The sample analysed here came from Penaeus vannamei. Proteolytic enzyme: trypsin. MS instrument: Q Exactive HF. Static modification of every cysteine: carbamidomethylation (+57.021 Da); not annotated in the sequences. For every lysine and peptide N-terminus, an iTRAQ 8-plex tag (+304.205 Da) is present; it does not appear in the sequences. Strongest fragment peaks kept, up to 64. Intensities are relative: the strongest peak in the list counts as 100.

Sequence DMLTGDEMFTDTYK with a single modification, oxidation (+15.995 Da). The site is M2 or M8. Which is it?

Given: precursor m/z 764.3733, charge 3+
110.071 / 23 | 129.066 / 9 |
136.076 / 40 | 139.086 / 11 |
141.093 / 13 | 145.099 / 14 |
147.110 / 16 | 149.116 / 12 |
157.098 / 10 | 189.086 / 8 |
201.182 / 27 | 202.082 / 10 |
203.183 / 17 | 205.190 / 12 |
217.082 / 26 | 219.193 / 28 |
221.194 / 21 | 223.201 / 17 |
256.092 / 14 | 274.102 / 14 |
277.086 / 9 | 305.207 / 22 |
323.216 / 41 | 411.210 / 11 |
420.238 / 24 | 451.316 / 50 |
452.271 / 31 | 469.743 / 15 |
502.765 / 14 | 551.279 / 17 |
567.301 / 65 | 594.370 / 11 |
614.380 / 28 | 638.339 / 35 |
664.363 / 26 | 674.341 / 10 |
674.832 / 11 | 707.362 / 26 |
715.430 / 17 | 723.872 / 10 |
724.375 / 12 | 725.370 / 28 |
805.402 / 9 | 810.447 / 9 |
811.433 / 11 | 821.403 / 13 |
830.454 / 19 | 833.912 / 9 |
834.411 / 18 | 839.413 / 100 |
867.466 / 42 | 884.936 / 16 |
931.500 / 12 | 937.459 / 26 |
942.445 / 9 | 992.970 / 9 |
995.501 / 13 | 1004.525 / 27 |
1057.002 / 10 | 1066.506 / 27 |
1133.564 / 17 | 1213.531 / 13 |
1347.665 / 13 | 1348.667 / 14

The modified residue is M8: DMLTGDEM(+15.99)FTDTYK. b3 at 664.363, b6 at 937.459 and b7 at 1066.506 will fit M8 but will not fit M2.

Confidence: confident, 99%
What each peak is: 136.076 -> imm. Y | 256.092 -> internal-TGD-18 | 274.102 -> internal-TGD | 420.238 -> b1 | 451.316 -> y1 | 551.279 -> b2 | 614.380 -> y2 | 664.363 -> b3 | 715.430 -> y3 | 830.454 -> y4 | 931.500 -> y5 | 937.459 -> b6 | 1066.506 -> b7 | 1213.531 -> b8